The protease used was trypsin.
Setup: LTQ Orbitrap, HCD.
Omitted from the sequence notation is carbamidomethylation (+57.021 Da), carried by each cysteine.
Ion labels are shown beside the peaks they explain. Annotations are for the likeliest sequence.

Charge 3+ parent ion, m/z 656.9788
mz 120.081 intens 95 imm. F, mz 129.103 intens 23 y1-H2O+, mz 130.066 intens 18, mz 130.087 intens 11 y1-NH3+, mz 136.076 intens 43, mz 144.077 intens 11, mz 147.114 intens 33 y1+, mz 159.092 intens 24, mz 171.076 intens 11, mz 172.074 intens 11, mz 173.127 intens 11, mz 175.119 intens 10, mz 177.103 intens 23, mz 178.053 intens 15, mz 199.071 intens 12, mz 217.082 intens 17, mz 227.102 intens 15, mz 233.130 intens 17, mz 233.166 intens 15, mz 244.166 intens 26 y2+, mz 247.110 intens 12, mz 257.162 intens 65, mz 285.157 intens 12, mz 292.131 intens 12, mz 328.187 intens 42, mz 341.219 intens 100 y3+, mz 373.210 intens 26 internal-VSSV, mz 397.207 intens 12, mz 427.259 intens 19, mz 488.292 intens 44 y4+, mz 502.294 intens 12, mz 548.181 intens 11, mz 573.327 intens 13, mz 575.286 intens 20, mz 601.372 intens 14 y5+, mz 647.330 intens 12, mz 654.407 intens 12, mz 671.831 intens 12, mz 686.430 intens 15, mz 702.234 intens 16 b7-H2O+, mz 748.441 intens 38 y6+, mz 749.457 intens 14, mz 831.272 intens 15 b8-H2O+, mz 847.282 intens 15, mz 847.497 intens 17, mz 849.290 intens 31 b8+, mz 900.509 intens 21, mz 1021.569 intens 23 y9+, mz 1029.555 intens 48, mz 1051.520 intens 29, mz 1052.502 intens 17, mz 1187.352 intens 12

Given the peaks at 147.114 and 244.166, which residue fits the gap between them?
The interval measures 97.052 and matches proline (P), residue mass 97.053.

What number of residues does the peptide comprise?
A total of 18 residues.

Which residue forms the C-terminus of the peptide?
Lysine [K].

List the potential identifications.
PCGCTGSEVSSVFIFPPK
Probability: 0.99

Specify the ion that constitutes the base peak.
The peak at m/z 341.219 is y3+: the last 3 residues (PPK), charge 1+.

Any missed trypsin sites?
No.